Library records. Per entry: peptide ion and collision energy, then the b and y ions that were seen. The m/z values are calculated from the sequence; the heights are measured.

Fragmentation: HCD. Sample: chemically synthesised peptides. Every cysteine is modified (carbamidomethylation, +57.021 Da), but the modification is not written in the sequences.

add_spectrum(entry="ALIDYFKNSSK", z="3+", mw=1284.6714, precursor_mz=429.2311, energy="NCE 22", peakList={185.128: (10.0, "b(2)"), 435.220: (1.0, "y(4)"), 437.227: (8.0, "y(7)^2+"), 494.740: (16.0, "y(8)^2+"), 551.282: (100.0, "y(9)^2+"), 563.315: (2.0, "y(5)"), 607.824: (15.0, "y(10)^2+"), 710.383: (2.0, "y(6)"), 873.446: (3.0, "y(7)"), 988.473: (2.0, "y(8)")})

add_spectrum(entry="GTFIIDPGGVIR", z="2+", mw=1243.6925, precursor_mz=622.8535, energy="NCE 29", peakList={159.076: (2.0, "b(2)"), 175.119: (3.0, "y(1)"), 288.203: (2.0, "y(2)"), 299.687: (4.0, "y(6)^2+"), 306.145: (27.0, "b(3)"), 357.201: (1.0, "y(7)^2+"), 419.229: (29.0, "b(4)"), 444.293: (1.0, "y(4)"), 470.285: (1.0, "y(9)^2+"), 501.314: (2.0, "y(5)"), 532.313: (5.0, "b(5)"), 543.819: (2.0, "y(10)^2+"), 598.367: (100.0, "y(6)"), 647.340: (2.0, "b(6)"), 713.394: (39.0, "y(7)"), 826.478: (45.0, "y(8)"), 939.562: (11.0, "y(9)"), 1086.631: (2.0, "y(10)")})

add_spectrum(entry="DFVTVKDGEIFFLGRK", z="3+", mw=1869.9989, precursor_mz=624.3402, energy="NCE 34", peakList={147.113: (5.0, "y(1)"), 237.163: (6.0, "y(4)^2+"), 263.103: (100.0, "b(2)"), 303.214: (2.0, "y(2)"), 310.698: (21.0, "y(5)^2+"), 360.235: (50.0, "y(3)"), 362.171: (18.0, "b(3)"), 384.232: (27.0, "y(6)^2+"), 440.774: (7.0, "y(7)^2+"), 463.219: (14.0, "b(4)"), 473.319: (65.0, "y(4)"), 496.240: (2.0, "b(9)^2+"), 533.806: (4.0, "y(9)^2+"), 562.287: (4.0, "b(5)"), 591.319: (12.0, "y(10)^2+"), 620.388: (86.0, "y(5)"), 655.367: (48.0, "y(11)^2+"), 704.901: (20.0, "y(12)^2+"), 755.425: (51.0, "y(13)^2+"), 767.456: (57.0, "y(6)"), 804.959: (31.0, "y(14)^2+"), 862.430: (2.0, "b(8)"), 880.540: (10.0, "y(7)"), 991.473: (22.0, "b(9)"), 1009.583: (2.0, "y(8)"), 1066.604: (9.0, "y(9)"), 1104.557: (5.0, "b(10)"), 1181.631: (12.0, "y(10)"), 1251.626: (1.0, "b(11)"), 1309.726: (2.0, "y(11)")})

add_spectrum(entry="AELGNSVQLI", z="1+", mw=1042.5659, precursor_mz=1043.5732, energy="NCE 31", peakList={132.102: (39.5, "y(1)"), 201.087: (75.6, "b(2)"), 314.171: (61.6, "b(3)"), 371.193: (53.5, "b(4)"), 373.245: (40.7, "y(3)"), 485.235: (59.3, "b(5)"), 572.267: (100.0, "b(6)"), 671.336: (61.6, "b(7)"), 799.394: (73.2, "b(8)"), 912.479: (54.6, "b(9)")})

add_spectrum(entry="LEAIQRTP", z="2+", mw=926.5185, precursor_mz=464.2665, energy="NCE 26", peakList={116.071: (7.0, "y(1)"), 217.118: (2.0, "y(2)"), 243.134: (51.0, "b(2)"), 307.685: (2.0, "y(5)^2+"), 314.171: (22.0, "b(3)"), 343.203: (2.0, "y(6)^2+"), 356.211: (1.0, "b(6)^2+"), 373.219: (7.0, "y(3)"), 406.735: (2.0, "b(7)^2+"), 407.725: (1.0, "y(7)^2+"), 427.255: (2.0, "b(4)"), 501.278: (33.0, "y(4)"), 614.362: (22.0, "y(5)"), 685.399: (100.0, "y(6)"), 711.415: (2.0, "b(6)"), 812.462: (7.0, "b(7)"), 814.442: (20.0, "y(7)")})

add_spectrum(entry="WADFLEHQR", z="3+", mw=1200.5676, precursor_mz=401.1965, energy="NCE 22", peakList={175.119: (3.0, "y(1)"), 220.622: (7.0, "y(3)^2+"), 258.124: (4.0, "b(2)"), 285.143: (2.0, "y(4)^2+"), 303.178: (9.0, "y(2)"), 341.685: (6.0, "y(5)^2+"), 415.219: (27.0, "y(6)^2+"), 440.236: (17.0, "y(3)"), 472.733: (41.0, "y(7)^2+"), 508.251: (100.0, "y(8)^2+"), 569.279: (19.0, "y(4)"), 682.363: (9.0, "y(5)"), 829.432: (2.0, "y(6)")})

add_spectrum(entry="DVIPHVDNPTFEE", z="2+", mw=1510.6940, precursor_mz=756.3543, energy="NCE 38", peakList={148.060: (56.9, "y(1)"), 215.103: (100.0, "b(2)"), 328.187: (15.7, "b(3)"), 424.171: (9.8, "y(3)"), 425.239: (7.8, "b(4)"), 445.722: (2.0, "b(8)^2+"), 562.298: (47.1, "b(5)"), 622.272: (9.8, "y(5)"), 661.367: (23.5, "b(6)"), 776.394: (21.6, "b(7)"), 890.437: (74.5, "b(8)"), 987.489: (2.0, "b(9)"), 1088.537: (5.9, "b(10)")})

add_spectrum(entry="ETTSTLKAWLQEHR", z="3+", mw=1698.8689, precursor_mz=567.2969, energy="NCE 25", peakList={175.119: (8.7, "y(1)"), 231.098: (17.4, "b(2)"), 285.143: (8.7, "y(4)^2+"), 312.178: (17.4, "y(2)"), 341.685: (13.0, "y(5)^2+"), 434.725: (8.7, "y(6)^2+"), 441.220: (26.1, "y(3)"), 470.243: (4.3, "y(7)^2+"), 534.291: (21.7, "y(8)^2+"), 569.279: (60.9, "y(4)"), 590.833: (34.8, "y(9)^2+"), 641.357: (43.5, "y(10)^2+"), 682.363: (21.7, "y(5)"), 684.873: (65.2, "y(11)^2+"), 735.397: (100.0, "y(12)^2+"), 785.920: (13.0, "y(13)^2+"), 868.442: (4.3, "y(6)"), 939.480: (4.3, "y(7)")})

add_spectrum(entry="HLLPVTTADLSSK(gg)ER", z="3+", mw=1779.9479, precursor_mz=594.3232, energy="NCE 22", peakList={175.119: (7.0, "y(1)"), 251.150: (12.0, "b(2)"), 304.162: (12.0, "y(2)"), 331.205: (2.0, "b(6)^2+"), 360.685: (9.0, "y(5)^2+"), 364.234: (13.0, "b(3)"), 381.729: (6.0, "b(7)^2+"), 417.227: (17.0, "y(6)^2+"), 461.287: (2.0, "b(4)"), 474.761: (25.0, "b(9)^2+"), 510.259: (12.0, "y(8)^2+"), 531.303: (22.0, "b(10)^2+"), 546.299: (14.0, "y(3)"), 560.355: (23.0, "b(5)"), 560.783: (11.0, "y(9)^2+"), 574.819: (18.0, "b(11)^2+"), 611.307: (5.0, "y(10)^2+"), 633.331: (47.0, "y(4)"), 661.403: (16.0, "b(6)"), 709.368: (15.0, "y(12)^2+"), 720.363: (100.0, "y(5)"), 739.404: (3.0, "b(13)^2+"), 762.451: (6.0, "b(7)"), 765.910: (21.0, "y(13)^2+"), 803.925: (2.0, "b(14)^2+"), 822.452: (4.0, "y(14)^2+"), 833.448: (26.0, "y(6)"), 948.515: (94.0, "b(9)"), 1019.512: (11.0, "y(8)"), 1061.599: (4.0, "b(10)"), 1120.559: (4.0, "y(9)")})